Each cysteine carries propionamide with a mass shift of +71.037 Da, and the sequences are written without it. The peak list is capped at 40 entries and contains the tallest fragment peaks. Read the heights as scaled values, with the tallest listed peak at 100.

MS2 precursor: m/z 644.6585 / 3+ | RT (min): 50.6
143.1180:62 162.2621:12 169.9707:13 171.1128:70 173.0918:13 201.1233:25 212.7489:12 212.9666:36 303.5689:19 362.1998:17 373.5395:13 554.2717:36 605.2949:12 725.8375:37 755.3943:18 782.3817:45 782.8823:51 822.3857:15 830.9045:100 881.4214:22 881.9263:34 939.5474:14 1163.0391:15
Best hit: AVTPLGRPDAEYWNSQK [highly likely]
Modifications: none
Formula: C86H130N24O27
Calculated mass: 1930.9537 Da
Mass error: -0.0 ppm
Bond coverage: 5 of 16
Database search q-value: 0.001
Peak annotations: a2 = 143.1180 | b2 = 171.1128 | y3-NH3 2+ = 173.0918 | internal VT = 201.1233 | y3 = 362.1998 | y14 3+ = 554.2717 | y12 2+ = 725.8375 | y13 2+ = 782.3817 | y13 2+ M+1 = 782.8823 | y14-NH3 2+ = 822.3857 | y14 2+ = 830.9045 | y15 2+ = 881.4214 | y15 2+ M+1 = 881.9263

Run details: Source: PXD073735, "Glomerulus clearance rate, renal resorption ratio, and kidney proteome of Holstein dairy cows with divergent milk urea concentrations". Material from Bos taurus was analysed. Sample conditions: strain: German Holstein; material: kidney cortex and medulla; medium: total mixed ration, 15% crude protein. For digestion, trypsin was used. Acquisition instrument: Q Exactive HF.